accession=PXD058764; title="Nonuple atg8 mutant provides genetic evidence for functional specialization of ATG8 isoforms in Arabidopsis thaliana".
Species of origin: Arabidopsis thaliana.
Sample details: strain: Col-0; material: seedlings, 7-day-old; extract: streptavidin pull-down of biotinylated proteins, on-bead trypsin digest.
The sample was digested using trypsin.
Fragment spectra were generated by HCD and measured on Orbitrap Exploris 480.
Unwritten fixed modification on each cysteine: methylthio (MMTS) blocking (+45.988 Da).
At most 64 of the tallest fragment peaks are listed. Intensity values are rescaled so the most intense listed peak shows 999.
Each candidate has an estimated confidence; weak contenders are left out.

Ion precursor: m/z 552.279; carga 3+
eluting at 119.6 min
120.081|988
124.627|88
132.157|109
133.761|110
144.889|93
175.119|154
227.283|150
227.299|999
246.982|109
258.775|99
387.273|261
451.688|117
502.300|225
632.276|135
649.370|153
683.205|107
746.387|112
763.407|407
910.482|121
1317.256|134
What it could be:
1. ESMGLNLFNFDVIR 0.99
Elemental formula: C74H115N19O22S; Bonds covered: 7 of 13; Source protein: Inositol-tetrakisphosphate 1-kinase 1 (ITPK1, Q9SBA5); Location: 263-276; Protein's organism: Arabidopsis thaliana; Order taken from the database: E1-N6, V12-I13
What each peak is: Imm-F (120.08) | y1 (175.12) | y3 (387.27) | y4 (502.30) | b6 (632.28) | y5 (649.37) | y6-NH3 (746.39) | y6 (763.41) | y7 (910.48)